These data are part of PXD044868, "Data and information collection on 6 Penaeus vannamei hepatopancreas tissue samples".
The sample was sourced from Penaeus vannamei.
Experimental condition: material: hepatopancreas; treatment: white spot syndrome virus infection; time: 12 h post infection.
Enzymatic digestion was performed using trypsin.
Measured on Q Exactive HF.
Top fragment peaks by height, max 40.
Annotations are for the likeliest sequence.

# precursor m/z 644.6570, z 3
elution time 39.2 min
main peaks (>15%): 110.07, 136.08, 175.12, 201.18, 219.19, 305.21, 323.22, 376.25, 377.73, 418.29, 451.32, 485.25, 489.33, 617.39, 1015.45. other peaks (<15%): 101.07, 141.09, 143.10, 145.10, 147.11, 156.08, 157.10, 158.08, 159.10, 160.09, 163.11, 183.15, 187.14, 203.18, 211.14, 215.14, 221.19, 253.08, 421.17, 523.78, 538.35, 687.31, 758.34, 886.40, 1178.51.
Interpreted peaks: 101.07 = immonium Q | 110.07 = immonium H | 136.08 = immonium Y | 175.12 = y1 | 376.25 = b1 | 377.73 = b4^2+ | 485.25 = y3 | 489.33 = b2 | 523.78 = b6^2+ | 617.39 = b3 | 687.31 = y5 | 758.34 = y6 | 886.40 = y7 | 1015.45 = y8 | 1178.51 = y9
Candidate peptides:
1. [+304.2054]-AIQHYEQASDYFR | 99%
Chemical formula: C80[13C]7H126N23[15N]O26
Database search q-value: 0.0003
Protein match: Putative Soluble NSF attachment protein (C7M84_006103, A0A3R7M7Y6)
Protein positions: 139-151
Taxon: Penaeus vannamei
Precursor neutral mass: 1930.949 Da